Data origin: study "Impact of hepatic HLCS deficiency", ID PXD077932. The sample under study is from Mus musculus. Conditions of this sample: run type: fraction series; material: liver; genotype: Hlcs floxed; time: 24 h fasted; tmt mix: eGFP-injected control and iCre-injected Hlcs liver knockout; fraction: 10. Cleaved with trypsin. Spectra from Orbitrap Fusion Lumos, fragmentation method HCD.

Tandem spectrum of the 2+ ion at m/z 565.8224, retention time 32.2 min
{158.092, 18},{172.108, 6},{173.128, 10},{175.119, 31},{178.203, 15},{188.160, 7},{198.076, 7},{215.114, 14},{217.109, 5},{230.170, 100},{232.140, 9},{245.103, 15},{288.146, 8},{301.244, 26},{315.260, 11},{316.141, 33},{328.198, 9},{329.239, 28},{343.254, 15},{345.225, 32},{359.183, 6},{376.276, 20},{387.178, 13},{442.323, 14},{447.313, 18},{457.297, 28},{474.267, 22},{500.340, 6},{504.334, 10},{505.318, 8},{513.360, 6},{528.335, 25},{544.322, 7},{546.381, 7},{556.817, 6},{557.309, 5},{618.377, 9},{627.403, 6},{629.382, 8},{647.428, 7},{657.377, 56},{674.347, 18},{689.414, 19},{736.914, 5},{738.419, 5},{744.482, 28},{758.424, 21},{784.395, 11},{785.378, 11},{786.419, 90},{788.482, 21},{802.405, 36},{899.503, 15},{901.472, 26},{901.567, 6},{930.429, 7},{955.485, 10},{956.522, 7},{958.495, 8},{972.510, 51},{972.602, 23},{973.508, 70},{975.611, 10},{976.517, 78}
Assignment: [TMT6plex]-VQAEELGR (99%)
Chemical formula: C45[13C]4H84N13[15N]O16 | Cleavages seen: 7 of 7 | Measured neutral mass: 1129.630 Da
Ions assigned:
y1-NH3: 158.092
y1: 175.119
y2-NH3: 215.114
tag ion: 230.170
y2: 232.140
a1: 301.244
y3-NH3: 328.198
b1: 329.239
y3: 345.225
b2: 457.297
y4: 474.267
a3: 500.340
b3: 528.335
prec-H2O^2: 556.817
prec-NH3^2: 557.309
a4: 629.382
b4: 657.377
y6: 674.347
a5: 758.424
y7-H2O: 784.395
y7-NH3: 785.378
b5: 786.419
y7: 802.405
b6: 899.503
b7: 956.522